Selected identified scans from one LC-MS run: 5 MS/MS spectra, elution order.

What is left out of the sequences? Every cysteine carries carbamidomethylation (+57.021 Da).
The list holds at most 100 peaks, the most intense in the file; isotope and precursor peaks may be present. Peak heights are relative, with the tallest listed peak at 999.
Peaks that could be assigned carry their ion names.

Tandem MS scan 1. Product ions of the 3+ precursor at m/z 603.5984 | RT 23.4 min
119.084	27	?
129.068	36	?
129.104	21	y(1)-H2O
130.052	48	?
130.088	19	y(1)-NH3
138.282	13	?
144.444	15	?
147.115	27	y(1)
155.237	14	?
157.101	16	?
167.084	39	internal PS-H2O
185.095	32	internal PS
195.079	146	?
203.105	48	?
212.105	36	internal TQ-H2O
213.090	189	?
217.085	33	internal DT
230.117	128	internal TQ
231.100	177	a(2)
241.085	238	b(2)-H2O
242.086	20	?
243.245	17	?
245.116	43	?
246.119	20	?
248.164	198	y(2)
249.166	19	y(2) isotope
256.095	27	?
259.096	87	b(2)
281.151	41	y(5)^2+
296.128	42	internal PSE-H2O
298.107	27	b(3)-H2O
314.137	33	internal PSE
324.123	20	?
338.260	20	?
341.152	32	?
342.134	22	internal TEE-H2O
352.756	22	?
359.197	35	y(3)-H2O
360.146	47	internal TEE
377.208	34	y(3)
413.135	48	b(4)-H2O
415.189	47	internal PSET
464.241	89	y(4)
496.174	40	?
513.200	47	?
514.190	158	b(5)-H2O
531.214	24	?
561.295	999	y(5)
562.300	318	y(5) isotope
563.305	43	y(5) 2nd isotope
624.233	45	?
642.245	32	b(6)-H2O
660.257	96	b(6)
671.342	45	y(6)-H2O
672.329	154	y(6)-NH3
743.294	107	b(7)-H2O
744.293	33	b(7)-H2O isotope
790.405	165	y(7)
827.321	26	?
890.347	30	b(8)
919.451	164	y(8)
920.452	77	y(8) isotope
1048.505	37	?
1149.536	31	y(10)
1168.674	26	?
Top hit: EEGDTQTEETQPSETK
Match probability: 99%
PTMs: none
Monoisotopic mass: 1807.7596 Da
Cleavages seen: 9 of 15
Taxon: Homo sapiens

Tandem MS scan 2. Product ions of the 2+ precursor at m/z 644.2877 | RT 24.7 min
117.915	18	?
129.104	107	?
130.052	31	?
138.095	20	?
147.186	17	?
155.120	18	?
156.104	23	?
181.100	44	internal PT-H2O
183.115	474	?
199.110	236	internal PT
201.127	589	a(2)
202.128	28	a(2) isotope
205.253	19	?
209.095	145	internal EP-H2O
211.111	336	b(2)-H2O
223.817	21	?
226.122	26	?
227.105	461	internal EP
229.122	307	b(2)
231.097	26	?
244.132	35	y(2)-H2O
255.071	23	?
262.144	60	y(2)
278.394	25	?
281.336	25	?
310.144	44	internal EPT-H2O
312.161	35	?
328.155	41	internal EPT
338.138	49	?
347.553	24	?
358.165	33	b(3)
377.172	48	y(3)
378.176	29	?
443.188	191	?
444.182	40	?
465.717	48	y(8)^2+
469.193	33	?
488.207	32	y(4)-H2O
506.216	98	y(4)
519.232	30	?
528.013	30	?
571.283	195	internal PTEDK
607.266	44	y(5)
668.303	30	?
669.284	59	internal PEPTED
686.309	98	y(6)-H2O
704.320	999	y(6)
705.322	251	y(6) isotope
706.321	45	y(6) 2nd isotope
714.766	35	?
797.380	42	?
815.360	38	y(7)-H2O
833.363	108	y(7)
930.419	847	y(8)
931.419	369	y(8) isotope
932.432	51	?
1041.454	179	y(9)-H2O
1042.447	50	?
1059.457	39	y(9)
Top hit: EVEPEPTEDKD
Match probability: 99%
PTMs: none
Monoisotopic mass: 1286.5514 Da
Cleavages seen: 8 of 10
Taxon: Homo sapiens

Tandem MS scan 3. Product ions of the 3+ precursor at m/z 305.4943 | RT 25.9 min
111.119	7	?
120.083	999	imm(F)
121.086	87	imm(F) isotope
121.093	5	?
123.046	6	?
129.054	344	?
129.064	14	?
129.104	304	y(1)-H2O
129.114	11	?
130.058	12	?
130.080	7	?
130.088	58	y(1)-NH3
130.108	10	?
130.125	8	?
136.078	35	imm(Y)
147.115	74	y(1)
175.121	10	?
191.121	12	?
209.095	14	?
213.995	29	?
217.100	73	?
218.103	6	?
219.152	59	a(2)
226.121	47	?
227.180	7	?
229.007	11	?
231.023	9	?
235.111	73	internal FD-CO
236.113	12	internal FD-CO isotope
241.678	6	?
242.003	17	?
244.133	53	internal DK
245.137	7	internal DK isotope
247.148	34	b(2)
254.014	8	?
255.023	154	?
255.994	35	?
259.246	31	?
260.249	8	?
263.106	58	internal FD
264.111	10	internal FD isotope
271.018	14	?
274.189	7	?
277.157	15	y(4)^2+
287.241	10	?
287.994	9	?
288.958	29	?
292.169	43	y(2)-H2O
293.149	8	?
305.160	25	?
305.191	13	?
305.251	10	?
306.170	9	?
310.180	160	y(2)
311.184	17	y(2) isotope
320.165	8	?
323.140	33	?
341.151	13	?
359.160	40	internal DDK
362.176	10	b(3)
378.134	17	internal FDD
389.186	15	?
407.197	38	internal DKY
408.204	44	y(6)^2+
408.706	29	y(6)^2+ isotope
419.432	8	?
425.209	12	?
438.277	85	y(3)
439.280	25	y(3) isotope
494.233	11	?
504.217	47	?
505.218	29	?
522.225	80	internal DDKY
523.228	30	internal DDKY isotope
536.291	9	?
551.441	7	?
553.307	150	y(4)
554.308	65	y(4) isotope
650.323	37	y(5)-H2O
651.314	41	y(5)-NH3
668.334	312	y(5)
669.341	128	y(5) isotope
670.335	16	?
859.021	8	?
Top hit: VFDDKYK
Match probability: 99%
PTMs: none
Monoisotopic mass: 913.4545 Da
Cleavages seen: 6 of 6
Taxon: Homo sapiens

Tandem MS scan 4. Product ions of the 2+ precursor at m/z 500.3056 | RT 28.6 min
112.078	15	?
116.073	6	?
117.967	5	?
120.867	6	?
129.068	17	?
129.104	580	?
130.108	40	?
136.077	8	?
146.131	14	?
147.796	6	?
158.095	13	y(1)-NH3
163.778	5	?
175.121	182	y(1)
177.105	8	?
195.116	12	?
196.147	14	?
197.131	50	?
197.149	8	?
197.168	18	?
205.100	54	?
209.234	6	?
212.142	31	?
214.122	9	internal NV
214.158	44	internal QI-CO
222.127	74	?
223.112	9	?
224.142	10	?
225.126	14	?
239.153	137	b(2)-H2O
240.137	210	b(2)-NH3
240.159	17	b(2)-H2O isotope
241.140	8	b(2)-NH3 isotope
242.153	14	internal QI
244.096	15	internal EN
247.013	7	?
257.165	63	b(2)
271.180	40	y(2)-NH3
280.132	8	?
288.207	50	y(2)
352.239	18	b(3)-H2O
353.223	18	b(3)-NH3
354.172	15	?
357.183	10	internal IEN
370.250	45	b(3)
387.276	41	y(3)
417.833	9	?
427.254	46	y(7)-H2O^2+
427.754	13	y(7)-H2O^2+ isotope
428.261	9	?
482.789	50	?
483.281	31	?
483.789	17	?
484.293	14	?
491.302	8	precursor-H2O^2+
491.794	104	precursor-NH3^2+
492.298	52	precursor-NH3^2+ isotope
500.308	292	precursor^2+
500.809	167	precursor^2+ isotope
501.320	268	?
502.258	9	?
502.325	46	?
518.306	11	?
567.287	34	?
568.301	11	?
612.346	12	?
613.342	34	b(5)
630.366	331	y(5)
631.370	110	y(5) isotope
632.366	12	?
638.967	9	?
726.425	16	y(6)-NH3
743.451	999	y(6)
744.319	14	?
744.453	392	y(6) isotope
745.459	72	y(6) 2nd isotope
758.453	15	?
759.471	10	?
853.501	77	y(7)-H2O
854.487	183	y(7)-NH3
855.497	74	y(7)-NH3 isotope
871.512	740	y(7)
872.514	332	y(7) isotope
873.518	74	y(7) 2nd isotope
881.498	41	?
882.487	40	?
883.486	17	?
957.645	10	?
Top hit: KQIENVLR
Match probability: 99%
PTMs: none
Monoisotopic mass: 998.5873 Da
Cleavages seen: 6 of 7
Taxon: Homo sapiens

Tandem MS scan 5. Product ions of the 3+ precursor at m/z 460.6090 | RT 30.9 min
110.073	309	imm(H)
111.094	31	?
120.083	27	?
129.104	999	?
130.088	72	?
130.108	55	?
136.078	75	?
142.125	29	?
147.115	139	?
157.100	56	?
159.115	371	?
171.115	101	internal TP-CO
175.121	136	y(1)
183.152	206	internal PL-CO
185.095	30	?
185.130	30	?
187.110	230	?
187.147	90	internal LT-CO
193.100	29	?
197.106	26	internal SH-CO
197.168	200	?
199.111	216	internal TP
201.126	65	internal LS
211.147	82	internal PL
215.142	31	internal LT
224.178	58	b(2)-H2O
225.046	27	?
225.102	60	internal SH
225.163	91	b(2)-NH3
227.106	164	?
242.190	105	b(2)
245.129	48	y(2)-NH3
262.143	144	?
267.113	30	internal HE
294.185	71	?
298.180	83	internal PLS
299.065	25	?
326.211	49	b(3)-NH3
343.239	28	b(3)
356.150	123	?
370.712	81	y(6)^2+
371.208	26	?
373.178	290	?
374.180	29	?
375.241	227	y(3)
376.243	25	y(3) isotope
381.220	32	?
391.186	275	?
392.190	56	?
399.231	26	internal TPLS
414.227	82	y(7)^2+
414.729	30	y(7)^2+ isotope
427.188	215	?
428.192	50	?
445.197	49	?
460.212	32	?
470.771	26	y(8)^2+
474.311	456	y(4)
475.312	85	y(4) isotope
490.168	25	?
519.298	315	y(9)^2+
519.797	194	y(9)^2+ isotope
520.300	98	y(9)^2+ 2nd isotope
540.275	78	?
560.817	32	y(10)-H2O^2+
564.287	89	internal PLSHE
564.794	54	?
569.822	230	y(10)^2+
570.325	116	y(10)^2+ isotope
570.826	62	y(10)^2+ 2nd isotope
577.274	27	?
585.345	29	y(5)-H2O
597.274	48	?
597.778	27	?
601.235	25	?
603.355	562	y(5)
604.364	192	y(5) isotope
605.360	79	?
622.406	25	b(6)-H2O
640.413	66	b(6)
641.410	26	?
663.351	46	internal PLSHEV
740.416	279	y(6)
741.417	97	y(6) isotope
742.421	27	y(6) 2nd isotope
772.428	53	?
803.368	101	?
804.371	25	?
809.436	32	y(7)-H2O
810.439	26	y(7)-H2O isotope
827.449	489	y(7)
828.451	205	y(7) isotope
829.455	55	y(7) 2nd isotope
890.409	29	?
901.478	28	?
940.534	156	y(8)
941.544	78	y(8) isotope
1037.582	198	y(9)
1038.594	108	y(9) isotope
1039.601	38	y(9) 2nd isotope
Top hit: KLTPLSHEVISR
Match probability: 99%
PTMs: none
Monoisotopic mass: 1378.7932 Da
Cleavages seen: 9 of 11

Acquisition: Organism(s): Homo sapiens. Fragmentation: HCD.